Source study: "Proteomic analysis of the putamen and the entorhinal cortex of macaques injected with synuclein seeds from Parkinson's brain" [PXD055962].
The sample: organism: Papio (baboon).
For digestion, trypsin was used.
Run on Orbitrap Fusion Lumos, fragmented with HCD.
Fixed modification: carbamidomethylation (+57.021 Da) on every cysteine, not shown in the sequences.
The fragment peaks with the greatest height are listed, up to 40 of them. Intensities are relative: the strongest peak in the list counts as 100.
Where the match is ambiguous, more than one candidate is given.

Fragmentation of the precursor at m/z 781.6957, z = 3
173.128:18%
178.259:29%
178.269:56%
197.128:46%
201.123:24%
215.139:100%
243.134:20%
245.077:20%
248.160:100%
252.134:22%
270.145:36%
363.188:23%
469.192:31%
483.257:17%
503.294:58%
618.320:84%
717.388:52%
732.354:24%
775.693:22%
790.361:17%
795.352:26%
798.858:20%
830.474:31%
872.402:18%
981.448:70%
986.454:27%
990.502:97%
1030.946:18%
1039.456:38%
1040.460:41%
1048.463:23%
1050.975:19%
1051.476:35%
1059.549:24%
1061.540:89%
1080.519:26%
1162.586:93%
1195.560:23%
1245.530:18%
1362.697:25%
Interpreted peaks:
- 248.160: y2 +TK
- 363.188: y3 +D
- 1245.530: y11
- 798.858: y14²⁺ +HTI
- 872.402: y15²⁺ +F
- 986.454: y17²⁺ +DL
- 1050.975: y18²⁺ +E
- 243.134: b2 +EL
- 1048.463: b18²⁺
- 790.361: y14-NH3²⁺
- 469.192: b4-H2O
- 1195.560: b10-H2O
- 1039.456: b18-H2O²⁺
- 215.139: a2
- 775.693: precursor-H2O³⁺
- 1051.476: y18²⁺ iso1
Sequence: ELEDLFHTIDSDNTNHVDTK (confidence 0.90)
Modifications: none
Elemental formula: C99H151N27O39
Share of listed intensity explained: 34%
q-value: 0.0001
Protein: N-terminal EF-hand calcium-binding protein 2 (NECAB2, A0A2I3LJM5)
Precursor neutral mass: 2342.065 Da
Likely co-fragmented peptide: VTSLTACLVDQSLR, charge 2, m/z 781.91; its peaks: b2 201.123, y4 503.294, y5 618.320, y6 717.388, y7 830.474, y8 990.502, y9 1061.540, y10 1162.586, y12 1362.697